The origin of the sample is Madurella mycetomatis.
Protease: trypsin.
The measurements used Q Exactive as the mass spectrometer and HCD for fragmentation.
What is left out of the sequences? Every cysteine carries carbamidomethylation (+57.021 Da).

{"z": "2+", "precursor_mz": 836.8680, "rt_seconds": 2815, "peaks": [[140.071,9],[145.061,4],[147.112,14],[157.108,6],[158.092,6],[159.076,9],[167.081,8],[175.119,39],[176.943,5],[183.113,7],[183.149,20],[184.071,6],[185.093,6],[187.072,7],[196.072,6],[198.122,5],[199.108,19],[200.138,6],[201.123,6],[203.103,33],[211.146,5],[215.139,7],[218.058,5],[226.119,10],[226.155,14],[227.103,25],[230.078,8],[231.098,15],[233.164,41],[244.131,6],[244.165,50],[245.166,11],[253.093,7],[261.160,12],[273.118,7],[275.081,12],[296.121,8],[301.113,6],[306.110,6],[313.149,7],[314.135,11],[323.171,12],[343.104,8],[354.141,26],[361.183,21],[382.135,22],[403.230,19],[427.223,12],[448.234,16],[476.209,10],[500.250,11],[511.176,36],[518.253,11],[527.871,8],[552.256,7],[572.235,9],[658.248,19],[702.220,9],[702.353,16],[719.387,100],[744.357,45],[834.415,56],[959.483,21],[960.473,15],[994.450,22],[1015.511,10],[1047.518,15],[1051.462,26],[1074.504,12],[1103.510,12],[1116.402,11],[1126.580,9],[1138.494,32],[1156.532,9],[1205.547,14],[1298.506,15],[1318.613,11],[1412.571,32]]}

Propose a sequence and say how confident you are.
FLGGCSGCN(deam)GTLCIR
Certainty: 0.99

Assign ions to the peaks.
y_1	175.119
y_3	448.234
y_6	719.387
y_7	834.415
y_8	994.450
y_9	1051.462
y_10	1138.494
y_13	1412.571
b_2	261.160
y_1-H2O	157.108
y_1-NH3	158.092
y_6-NH3	702.353
a_2	233.164
internal GGC	275.081